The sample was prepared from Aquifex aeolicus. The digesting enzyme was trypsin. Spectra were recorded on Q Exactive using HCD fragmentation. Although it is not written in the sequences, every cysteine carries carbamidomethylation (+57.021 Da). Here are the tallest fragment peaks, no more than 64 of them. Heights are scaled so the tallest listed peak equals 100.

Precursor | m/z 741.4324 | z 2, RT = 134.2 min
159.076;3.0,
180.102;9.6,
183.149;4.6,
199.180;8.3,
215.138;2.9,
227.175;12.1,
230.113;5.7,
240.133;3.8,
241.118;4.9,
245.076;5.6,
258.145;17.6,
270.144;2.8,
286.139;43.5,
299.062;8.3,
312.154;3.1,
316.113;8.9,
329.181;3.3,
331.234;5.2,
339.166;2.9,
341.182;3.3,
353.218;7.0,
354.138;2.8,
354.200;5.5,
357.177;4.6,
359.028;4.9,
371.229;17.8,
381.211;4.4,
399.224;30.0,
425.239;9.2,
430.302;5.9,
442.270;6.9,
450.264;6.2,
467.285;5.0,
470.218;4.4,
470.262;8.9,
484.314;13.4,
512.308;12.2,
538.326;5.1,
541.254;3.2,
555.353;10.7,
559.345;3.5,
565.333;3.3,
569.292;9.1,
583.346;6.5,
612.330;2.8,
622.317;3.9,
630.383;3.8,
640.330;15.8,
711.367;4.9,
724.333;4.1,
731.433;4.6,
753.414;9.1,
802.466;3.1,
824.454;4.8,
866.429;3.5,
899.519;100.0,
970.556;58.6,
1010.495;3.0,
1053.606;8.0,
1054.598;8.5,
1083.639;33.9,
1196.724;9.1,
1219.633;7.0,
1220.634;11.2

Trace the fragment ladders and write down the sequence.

The precursor ion at m/z 741.4324 carries charge 2+, so its neutral mass is 1480.850 Da.

From the C-terminus, the y series, with water plus one proton (19.018) as its origin:
y 331.234: +312.216 = a mass that would fit R + R
y 430.302: +99.068 = V
y 559.345: +129.043 = E
y 630.383: +71.038 = A
y 731.433: +101.050 = T
y 802.466: +71.033 = A
y 899.519: +97.053 = P
y 970.556: +71.037 = A
y 1083.639: +113.083 = L/I
y 1196.724: +113.085 = L/I
MH+ exceeds the last y ion by 285.13, corresponding to possibly E + R, or V + W

Take a proton (1.007) as the start and read the b series from the N-terminus:
b 286.139: +285.132 = possibly E + R, or V + W
b 399.224: +113.085 = L/I
b 512.308: +113.084 = L/I
b 583.346: +71.038 = A

Sequence with mass gaps: <gap 285.132>LLAPATAEV<gap 312.216>. Any L could be I.

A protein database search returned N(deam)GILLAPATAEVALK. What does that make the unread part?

Gap 285.132 -> N(deam)GI (285.132)
Gap 312.216 -> ALK (312.216)
Whole peptide: calculated 1480.850 Da, measured 1480.850.

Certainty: very strong, 98%
Annotated peaks: 199.18 is internal IL-CO | 227.18 is internal IL | 240.13 is internal APA | 258.15 is a3 | 270.14 is internal PAT | 286.14 is b3 | 331.23 is y3 | 341.18 is internal APAT | 353.22 is internal LAPA | 371.23 is a4 | 381.21 is b4-H2O | 399.22 is b4 | 430.30 is y4 | 450.26 is y9++ | 484.31 is a5 | 512.31 is b5 | 555.35 is a6 | 559.35 is y5 | 565.33 is b6-H2O | 569.29 is internal PATAEV | 583.35 is b6 | 630.38 is y6 | 731.43 is y7 | 802.47 is y8 | 899.52 is y9 | 970.56 is y10 | 1083.64 is y11 | 1196.72 is y12